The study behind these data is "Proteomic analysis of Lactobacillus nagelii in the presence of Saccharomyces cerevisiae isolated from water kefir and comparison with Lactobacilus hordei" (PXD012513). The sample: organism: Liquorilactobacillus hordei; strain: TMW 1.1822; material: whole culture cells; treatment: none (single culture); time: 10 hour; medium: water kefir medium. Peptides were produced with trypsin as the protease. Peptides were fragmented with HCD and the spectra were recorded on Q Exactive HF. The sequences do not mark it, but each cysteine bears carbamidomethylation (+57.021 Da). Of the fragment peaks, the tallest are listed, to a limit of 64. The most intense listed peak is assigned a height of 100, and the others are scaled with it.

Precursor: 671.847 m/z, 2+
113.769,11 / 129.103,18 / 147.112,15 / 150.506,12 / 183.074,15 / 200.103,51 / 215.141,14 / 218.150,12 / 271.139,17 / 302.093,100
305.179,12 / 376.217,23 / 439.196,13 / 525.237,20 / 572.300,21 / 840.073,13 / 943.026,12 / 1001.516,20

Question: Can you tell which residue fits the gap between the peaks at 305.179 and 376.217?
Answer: The two peaks differ by 71.038; this matches alanine (A), residue mass 71.037.

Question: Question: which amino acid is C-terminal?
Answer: K (lysine).

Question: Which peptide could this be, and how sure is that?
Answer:
#1 AQAAHNQFVASAK (confidence 99%)

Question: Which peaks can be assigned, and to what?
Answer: 200.103 b2, 376.217 y4, 572.300 y11^2+, 1001.516 y9, 129.103 y1-H2O, 271.139 b3, 147.112 y1, 183.074 b2-NH3, 305.179 y3, 218.150 y2

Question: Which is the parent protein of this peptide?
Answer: 6-phospho-beta-glucosidase (BSQ49_00615, A0A3Q8C8B9, Liquorilactobacillus hordei), residues 225 to 237.

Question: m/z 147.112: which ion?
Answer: m/z 147.112 = y1; the last residue (K), charge 1+.

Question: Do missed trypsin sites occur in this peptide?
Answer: No missed sites.